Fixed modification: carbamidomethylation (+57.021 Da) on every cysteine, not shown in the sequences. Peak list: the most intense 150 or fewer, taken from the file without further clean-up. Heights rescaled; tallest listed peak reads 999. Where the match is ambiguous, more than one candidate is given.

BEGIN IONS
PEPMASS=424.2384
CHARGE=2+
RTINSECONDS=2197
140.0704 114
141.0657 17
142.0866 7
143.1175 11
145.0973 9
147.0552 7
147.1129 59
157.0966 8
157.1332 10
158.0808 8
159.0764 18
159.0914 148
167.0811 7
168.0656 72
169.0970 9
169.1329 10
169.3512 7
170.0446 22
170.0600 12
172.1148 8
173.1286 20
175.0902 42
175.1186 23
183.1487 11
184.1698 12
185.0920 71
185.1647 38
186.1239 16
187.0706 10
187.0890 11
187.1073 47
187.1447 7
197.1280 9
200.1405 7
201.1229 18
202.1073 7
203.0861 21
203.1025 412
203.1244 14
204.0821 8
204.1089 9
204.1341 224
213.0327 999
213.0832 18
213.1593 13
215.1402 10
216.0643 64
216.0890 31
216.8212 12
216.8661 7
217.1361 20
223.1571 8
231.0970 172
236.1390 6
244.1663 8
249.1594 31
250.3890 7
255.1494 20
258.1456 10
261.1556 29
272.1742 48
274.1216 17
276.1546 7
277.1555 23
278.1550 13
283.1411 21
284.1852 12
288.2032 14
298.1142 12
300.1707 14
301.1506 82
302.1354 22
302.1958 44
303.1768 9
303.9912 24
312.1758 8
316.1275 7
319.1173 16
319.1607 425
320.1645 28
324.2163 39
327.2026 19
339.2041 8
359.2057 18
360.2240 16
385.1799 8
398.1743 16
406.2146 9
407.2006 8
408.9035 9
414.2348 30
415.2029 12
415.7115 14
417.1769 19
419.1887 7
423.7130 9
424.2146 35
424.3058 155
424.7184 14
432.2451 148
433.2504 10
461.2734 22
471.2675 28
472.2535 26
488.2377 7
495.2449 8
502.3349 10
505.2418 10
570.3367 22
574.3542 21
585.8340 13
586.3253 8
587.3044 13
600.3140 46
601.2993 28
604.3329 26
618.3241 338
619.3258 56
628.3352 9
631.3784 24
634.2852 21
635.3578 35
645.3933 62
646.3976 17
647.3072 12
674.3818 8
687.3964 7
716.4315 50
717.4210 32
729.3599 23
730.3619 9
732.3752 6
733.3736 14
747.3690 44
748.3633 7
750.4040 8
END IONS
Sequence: MAALTVGGK (0.90)
Formula: C36H66N10O11S
Calculated monoisotopic mass: 846.4633 Da
Error: -1.3 ppm
Matched intensity: 12%
Backbone bonds with an ion: 8 of 8
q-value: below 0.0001
Measured neutral mass: 846.462 Da
Order not shown by the fragments: none
Peak assignments:
y2+ 204.1341
y7+ 645.3933
y1+ 147.1129
y8+ 716.4315
y2-NH3+ 187.1073
a2+ 175.0902
y3+ 261.1556
y5+ 461.2734
y6+ 574.3542
b2+ 203.0861
b3+ 274.1216
y7+ 13C 646.3976
y2-H2O+ 186.1239
y4+ 360.2240
Probably mixed in: TEWLDGK (2+, m/z 424.71): b2+ 231.0970, y3+ 319.1607, b3+ 417.1769, y4+ 432.2451, y5+ 618.3241, y6+ 747.3690

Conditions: organism=Bos taurus. Recorded for this sample: material: testes parenchyma. Peptides were produced with trypsin as the protease. The instrument was Q Exactive, and the fragmentation method was HCD.